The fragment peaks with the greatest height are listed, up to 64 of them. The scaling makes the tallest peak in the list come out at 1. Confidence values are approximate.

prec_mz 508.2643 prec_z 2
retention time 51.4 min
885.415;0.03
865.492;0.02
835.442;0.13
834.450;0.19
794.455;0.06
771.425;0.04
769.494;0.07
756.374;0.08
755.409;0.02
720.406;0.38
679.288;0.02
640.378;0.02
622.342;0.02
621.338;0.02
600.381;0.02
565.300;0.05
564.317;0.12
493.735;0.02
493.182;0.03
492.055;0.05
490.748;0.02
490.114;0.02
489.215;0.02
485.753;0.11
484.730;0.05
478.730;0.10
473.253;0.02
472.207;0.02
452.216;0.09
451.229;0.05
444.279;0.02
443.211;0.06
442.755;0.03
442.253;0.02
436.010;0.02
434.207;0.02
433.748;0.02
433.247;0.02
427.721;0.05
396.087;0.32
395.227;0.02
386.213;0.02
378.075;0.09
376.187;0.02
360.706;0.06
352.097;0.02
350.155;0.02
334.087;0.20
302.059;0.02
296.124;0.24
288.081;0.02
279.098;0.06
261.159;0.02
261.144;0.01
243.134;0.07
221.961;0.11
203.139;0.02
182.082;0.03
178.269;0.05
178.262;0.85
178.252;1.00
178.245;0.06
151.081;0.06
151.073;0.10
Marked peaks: {"182.082": "y1", "296.124": "y2", "452.216": "y4", "565.300": "y5", "451.229": "b4", "564.317": "b5", "621.338": "b6", "720.406": "b7", "360.706": "b7²⁺", "834.450": "b8", "279.098": "y2-NH3", "434.207": "y4-H2O"}
Proposed sequence: HEIALGVNY
Estimated probability: 99%
Other contenders: none close
Modifications: none; Elemental formula: C46H70N12O14; Matched intensity: 23%; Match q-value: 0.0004; Protein: Receptor-interacting serine/threonine-protein kinase 2 (RIPK2, O43353); Measured neutral mass: 1014.514 Da; Order not shown by the fragments: H1-A4

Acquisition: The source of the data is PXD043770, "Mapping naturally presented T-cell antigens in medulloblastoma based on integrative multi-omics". Sample species: Homo sapiens. Sample conditions: material: brain tumor tissue; clinical group: medulloblastoma; extract: HLA class I immunoprecipitation (W6/32). Measurement was carried out with no protease digestion. Fragmentation: CID; instrument: Orbitrap Fusion Lumos.